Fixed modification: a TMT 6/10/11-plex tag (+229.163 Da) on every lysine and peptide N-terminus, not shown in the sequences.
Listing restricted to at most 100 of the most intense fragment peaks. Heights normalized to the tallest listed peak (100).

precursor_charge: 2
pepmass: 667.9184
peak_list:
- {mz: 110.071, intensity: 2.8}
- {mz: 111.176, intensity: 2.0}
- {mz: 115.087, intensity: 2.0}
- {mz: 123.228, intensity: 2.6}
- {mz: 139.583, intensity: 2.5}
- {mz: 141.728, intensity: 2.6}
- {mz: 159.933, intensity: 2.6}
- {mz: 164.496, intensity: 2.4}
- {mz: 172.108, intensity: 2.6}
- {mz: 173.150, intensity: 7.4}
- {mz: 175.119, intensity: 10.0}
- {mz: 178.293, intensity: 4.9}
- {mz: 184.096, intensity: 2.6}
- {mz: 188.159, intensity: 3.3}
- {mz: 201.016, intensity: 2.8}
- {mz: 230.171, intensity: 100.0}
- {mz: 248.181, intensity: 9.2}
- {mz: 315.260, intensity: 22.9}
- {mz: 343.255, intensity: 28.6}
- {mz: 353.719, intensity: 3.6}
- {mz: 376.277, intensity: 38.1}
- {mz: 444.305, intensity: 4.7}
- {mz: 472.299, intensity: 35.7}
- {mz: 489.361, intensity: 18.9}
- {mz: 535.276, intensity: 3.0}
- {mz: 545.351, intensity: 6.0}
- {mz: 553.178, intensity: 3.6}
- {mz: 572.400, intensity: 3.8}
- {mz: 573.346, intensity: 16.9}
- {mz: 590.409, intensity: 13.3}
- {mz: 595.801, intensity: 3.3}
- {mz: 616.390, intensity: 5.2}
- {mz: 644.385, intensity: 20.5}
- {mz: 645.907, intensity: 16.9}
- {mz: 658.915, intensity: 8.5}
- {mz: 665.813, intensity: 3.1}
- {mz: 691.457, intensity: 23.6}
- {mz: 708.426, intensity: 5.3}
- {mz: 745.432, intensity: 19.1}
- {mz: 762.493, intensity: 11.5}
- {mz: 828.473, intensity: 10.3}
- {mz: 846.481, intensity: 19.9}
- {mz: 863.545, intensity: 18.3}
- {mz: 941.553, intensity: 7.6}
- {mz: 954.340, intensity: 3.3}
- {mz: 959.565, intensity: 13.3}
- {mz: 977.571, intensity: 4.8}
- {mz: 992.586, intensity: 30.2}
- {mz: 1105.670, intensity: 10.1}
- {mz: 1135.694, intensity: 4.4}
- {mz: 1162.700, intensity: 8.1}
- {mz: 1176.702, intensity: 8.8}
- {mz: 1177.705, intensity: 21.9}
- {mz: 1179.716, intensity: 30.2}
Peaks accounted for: 376.277 y1 | 489.361 y2 | 590.409 y3 | 691.457 y4 | 762.493 y5 | 863.545 y6 | 992.586 y7 | 343.255 b1 | 472.299 b2 | 573.346 b3 | 644.385 b4 | 745.432 b5 | 846.481 b6 | 959.565 b7 | 572.400 y3-18 | 828.473 b6-18 | 941.553 b7-18 | 315.260 a1 | 444.305 a2 | 545.351 a3 | 616.390 a4 | 658.915 p-18^2 | 230.171 cleaved tag
Leading candidate: IETATTLK 99%
Mods: only the fixed ones
Monoisotopic mass: 1333.8223 Da
Precursor mass error: -0.0 ppm
Share of listed intensity explained: 71%
Cleavages seen: 7 of 7
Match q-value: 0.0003
Organism: Canis lupus
Observed mass: 1333.822 Da

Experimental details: The sample derives from Canis lupus familiaris. Experimental condition: strain: MDCK-II. The protease used was trypsin. Recorded on Orbitrap Fusion Lumos.